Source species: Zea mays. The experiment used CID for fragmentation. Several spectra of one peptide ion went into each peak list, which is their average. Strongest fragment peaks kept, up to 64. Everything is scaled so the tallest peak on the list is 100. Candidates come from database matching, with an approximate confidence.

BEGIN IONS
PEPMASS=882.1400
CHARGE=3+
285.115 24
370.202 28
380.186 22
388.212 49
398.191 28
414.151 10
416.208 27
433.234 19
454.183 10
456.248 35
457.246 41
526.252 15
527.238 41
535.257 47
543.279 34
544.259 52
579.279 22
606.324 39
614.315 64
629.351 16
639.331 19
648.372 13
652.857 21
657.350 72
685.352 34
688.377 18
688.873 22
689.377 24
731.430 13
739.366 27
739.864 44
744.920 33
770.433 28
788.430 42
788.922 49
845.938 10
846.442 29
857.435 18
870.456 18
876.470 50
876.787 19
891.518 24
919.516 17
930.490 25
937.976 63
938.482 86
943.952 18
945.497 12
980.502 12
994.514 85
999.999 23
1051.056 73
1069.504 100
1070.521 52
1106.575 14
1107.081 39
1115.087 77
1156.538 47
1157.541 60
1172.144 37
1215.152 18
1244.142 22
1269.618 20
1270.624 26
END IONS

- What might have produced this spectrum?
  #1 ASGSLQLINALVHALSPDATAASPPSR	very strong

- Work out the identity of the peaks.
  285.115: b4-H2O | 388.212: a5 | 398.191: b5-H2O | 416.208: b5 | 456.248: y4 | 526.252: b6-H2O | 527.238: b6-NH3 | 535.257: y11++ | 543.279: y5 | 544.259: b6 | 614.315: y6 | 629.351: a7 | 639.331: b7-H2O | 652.857: b13++ | 657.350: b7 | 685.352: y7 | 688.377: b14++ | 688.873: b14++ iso1 | 689.377: b14++ iso2 | 739.366: y15++ | 739.864: y15++ iso1 | 744.920: b15++ | 770.433: b8 | 788.430: b16++ | 788.922: b16++ iso1 | 857.435: y9 | 937.976: y19++ | 938.482: b10-NH3 | 980.502: b20++ | 994.514: y20++ | 1051.056: y21++ | 1069.504: y11 | 1070.521: y11 iso1 | 1106.575: y22-NH3++ | 1115.087: y22++ | 1156.538: y12 | 1157.541: y12 iso1 | 1215.152: y24++ | 1269.618: y13 | 1270.624: y13 iso1

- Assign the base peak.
  Ion y11 is the peak at m/z 1069.504: the last 11 residues (PDATAASPPSR), charge 1+.

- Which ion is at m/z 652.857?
  It is b13++ at m/z 652.857: the first 13 residues (ASGSLQLINALVH), charge 2+.

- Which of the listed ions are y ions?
  y4, y5, y6, y7, y9, y11, y12, y13, y15, y19, y20, y21, y22 and y24.

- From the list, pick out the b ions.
  b5, b6, b7, b8, b13, b14, b15, b16 and b20.